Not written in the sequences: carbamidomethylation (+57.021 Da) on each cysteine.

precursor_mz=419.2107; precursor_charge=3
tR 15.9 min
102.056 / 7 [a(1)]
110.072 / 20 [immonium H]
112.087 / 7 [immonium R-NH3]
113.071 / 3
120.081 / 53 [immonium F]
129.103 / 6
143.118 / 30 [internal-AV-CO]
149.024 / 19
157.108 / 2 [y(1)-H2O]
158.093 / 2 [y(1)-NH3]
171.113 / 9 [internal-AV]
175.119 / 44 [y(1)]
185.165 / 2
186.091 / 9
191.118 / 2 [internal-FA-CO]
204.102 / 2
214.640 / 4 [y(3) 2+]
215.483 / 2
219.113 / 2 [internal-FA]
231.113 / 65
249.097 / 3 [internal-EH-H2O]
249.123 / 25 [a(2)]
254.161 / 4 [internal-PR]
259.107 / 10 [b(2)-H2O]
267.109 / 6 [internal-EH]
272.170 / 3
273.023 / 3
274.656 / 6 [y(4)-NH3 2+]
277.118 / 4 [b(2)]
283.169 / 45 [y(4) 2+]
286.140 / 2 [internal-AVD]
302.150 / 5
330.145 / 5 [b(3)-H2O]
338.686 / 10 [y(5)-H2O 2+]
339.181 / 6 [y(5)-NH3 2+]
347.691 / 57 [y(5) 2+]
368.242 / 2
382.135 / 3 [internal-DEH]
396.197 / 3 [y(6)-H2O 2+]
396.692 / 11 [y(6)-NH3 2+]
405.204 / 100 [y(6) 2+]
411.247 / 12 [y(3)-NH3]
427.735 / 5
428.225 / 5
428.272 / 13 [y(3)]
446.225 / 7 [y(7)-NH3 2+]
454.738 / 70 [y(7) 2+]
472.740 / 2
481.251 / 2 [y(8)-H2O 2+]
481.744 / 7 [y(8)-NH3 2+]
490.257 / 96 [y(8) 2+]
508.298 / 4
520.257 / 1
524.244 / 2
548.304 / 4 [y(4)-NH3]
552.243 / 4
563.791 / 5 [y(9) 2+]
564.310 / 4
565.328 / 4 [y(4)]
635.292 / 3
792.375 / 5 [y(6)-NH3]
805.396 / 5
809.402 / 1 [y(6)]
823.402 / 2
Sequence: EFAVDEHPRR, 0.99
Elemental formula: C54H82N18O17 | Mass error: -0.2 ppm | Matched intensity: 82% | Backbone bonds with an ion: 8 of 9 | Observed mass: 1254.610 Da | Order not shown by the fragments: P8-R9

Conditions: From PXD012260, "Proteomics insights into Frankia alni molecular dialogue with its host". Species: Frankia alni ACN14a. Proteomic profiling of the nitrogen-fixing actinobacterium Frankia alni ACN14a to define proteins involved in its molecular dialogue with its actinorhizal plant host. Digestion protease: trypsin. Measured on Q Exactive.